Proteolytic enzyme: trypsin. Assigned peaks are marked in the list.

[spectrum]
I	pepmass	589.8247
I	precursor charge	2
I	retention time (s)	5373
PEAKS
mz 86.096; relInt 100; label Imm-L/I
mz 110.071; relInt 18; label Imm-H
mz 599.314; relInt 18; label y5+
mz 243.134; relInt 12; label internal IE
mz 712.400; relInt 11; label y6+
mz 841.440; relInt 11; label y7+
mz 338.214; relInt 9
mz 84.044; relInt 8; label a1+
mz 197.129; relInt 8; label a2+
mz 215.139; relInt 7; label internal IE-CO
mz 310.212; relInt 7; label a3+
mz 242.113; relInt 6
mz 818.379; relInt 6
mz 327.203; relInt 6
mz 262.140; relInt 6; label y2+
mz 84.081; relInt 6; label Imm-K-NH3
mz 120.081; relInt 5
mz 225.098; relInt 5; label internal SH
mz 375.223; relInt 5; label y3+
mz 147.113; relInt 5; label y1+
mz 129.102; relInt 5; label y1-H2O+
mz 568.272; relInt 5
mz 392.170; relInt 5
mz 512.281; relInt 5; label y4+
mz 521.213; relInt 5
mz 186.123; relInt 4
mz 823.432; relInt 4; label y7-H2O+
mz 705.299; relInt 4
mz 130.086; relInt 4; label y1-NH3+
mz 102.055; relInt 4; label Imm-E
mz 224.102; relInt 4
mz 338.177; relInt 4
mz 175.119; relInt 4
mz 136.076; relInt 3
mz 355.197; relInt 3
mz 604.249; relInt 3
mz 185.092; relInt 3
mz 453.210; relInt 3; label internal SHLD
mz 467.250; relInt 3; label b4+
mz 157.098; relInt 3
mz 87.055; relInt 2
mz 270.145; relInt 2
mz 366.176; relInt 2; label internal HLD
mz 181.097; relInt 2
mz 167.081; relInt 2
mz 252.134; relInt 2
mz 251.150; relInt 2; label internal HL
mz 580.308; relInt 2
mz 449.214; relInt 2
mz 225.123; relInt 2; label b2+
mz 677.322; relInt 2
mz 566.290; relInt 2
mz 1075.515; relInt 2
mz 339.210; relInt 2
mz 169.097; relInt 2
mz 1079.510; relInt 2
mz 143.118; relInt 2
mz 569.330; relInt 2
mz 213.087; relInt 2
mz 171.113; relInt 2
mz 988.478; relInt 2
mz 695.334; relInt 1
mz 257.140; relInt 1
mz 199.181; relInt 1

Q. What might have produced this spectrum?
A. [Gln->pyro-Glu]-QLIEISHLDK
Confidence in the match: 0.99

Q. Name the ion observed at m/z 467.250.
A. m/z 467.250 is assigned as b4+, that is, the first 4 residues (QLIE), charge 1+.

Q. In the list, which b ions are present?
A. b2 and b4.

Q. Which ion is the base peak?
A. Ion: Imm-L/I. m/z: 86.096. Corresponds to the immonium ion of leucine or isoleucine.